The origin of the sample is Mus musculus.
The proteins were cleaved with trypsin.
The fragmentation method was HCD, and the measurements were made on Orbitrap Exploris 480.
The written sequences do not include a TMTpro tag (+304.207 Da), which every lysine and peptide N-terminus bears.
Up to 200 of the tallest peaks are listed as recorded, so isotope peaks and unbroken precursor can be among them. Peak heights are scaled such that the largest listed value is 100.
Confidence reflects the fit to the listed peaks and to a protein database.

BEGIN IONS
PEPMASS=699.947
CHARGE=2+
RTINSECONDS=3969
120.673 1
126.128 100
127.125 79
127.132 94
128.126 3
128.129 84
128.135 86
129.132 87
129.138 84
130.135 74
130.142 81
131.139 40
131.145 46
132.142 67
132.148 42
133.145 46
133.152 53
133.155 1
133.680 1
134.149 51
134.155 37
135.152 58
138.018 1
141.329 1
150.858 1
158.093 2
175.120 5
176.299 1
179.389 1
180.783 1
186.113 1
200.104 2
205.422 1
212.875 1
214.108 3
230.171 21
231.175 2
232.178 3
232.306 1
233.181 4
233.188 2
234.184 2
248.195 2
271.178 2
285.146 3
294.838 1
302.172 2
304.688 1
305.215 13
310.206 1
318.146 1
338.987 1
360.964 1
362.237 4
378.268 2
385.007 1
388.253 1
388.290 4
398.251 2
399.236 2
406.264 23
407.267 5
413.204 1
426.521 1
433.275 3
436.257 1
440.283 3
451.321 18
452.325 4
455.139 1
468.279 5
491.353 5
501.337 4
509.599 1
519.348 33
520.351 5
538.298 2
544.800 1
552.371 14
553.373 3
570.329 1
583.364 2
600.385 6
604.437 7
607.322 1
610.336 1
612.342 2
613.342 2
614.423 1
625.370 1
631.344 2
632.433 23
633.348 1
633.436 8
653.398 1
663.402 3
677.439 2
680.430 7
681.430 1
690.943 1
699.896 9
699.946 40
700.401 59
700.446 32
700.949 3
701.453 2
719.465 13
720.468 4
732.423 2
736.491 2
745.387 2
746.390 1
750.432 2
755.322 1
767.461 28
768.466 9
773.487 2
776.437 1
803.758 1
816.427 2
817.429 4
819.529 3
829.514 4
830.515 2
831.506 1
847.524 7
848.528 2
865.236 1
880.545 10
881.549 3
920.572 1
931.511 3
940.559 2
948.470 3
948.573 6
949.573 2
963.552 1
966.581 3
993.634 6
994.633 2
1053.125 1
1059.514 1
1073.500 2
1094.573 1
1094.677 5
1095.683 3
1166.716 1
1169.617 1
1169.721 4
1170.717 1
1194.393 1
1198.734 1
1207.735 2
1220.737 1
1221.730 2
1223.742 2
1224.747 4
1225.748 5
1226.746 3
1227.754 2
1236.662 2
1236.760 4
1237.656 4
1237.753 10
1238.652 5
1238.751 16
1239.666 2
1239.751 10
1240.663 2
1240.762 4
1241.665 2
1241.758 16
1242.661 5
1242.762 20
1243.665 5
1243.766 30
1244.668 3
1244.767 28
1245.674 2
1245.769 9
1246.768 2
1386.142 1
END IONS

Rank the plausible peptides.
TLISQTK (99%)

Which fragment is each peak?
reporter ion = 126.128, reporter ion = 127.125, reporter ion = 127.132, reporter ion = 128.126, reporter ion = 128.129, reporter ion = 128.135, reporter ion = 129.132, reporter ion = 129.138, reporter ion = 130.135, reporter ion = 130.142, reporter ion = 131.139, reporter ion = 131.145, reporter ion = 132.142, reporter ion = 132.148, reporter ion = 133.145, reporter ion = 133.152, reporter ion = 133.155, reporter ion = 134.149, reporter ion = 134.155, reporter ion = 135.152, whole tag = 305.215, a(1) = 378.268, b(1) = 406.264, b(1) 13C = 407.267, y(1) = 451.321, y(1) 13C = 452.325, a(2) = 491.353, b(2)-H2O = 501.337, b(2) = 519.348, b(2) 13C = 520.351, y(2) = 552.371, y(2) 13C = 553.373, a(3) = 604.437, b(3)-H2O = 614.423, b(3) = 632.433, b(3) 13C = 633.436, y(3)-NH3 = 663.402, y(3) = 680.430, y(3) 13C = 681.430, parent-H2O++ = 690.943, parent++ = 699.946, parent++ 13C = 700.446, parent++ 13C2 = 700.949, parent++ 13C3 = 701.453, b(4) = 719.465, b(4) 13C = 720.468, y(4)-NH3 = 750.432, y(4) = 767.461, y(4) 13C = 768.466, a(5) = 819.529, b(5)-H2O = 829.514, b(5)-H2O 13C = 830.515, b(5) = 847.524, b(5) 13C = 848.528, y(5) = 880.545, y(5) 13C = 881.549, a(6) = 920.572, b(6) = 948.573, b(6) 13C = 949.573, y(6) = 993.634, y(6) 13C = 994.633